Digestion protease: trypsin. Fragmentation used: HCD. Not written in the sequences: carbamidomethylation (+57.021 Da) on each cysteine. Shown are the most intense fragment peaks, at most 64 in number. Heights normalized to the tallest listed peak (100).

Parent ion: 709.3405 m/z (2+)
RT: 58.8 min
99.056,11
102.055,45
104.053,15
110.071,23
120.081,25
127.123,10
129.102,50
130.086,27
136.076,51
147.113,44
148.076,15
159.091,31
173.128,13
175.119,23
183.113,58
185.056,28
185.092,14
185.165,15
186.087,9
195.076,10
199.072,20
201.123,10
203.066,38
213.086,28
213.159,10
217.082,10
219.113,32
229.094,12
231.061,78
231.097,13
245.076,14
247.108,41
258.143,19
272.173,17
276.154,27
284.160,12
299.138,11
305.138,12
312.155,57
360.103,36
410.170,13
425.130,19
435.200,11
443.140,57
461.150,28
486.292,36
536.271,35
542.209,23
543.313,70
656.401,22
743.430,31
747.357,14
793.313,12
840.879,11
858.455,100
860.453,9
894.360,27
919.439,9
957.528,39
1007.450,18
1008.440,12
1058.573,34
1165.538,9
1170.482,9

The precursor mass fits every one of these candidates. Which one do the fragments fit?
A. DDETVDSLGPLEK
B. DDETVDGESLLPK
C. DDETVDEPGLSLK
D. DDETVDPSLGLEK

Selected: A, DDETVDSLGPLEK. How many b and y ions match? 12 for A, 8 for B, 8 for C and 9 for D.

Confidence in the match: very high
Annotation: immonium E = 102.055, y1-H2O = 129.102, y1-NH3 = 130.086, y1 = 147.113, internal-TV-CO = 173.128, internal-TV-H2O = 183.113, internal-TV = 201.123, a2 = 203.066, internal-ET-H2O = 213.086, internal-DE-CO = 217.082, b2 = 231.061, internal-ET = 231.097, internal-DE = 245.076, y2-H2O = 258.143, y2 = 276.154, b3 = 360.103, b4-H2O = 443.140, b4 = 461.150, y4 = 486.292, b5-H2O = 542.209, y5 = 543.313, y6 = 656.401, y7 = 743.430, y8 = 858.455, y9 = 957.528, y10 = 1058.573